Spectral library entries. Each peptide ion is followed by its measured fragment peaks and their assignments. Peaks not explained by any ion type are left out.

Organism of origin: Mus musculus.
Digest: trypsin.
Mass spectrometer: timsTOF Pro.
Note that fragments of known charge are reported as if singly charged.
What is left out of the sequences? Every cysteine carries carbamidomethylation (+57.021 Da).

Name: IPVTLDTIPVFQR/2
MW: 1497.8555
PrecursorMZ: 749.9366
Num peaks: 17
393.248 127 b4-H2O
411.259 50 b4
450.244 66 y3
506.333 54 b5-H2O
524.342 54 b5
646.369 999 y5
722.410 118 b7-H2O
740.420 56 b7
759.457 85 y6
835.491 72 b8-H2O
860.500 526 y7
975.531 445 y8
1088.608 369 y9
1189.655 469 y10
1367.768 90 y12-H2O
1385.778 312 y12
1498.859 543 precursor
Assignment confidence: 99%

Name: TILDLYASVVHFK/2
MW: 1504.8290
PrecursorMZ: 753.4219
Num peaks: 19
257.138 60 internal-HF-CO
285.132 106 internal-HF
294.177 131 y2
328.218 114 b3
384.199 134 internal-VHF
423.234 98 internal-SVVH
425.234 60 b4-H2O
431.238 594 y3
443.248 417 b4
530.305 414 y4
538.321 112 b5-H2O
629.376 137 y5
716.402 443 y6
787.444 722 y7
950.507 999 y8
1063.591 345 y9
1178.611 171 y10
1273.697 65 y11-H2O
1291.699 222 y11
Assignment confidence: 99%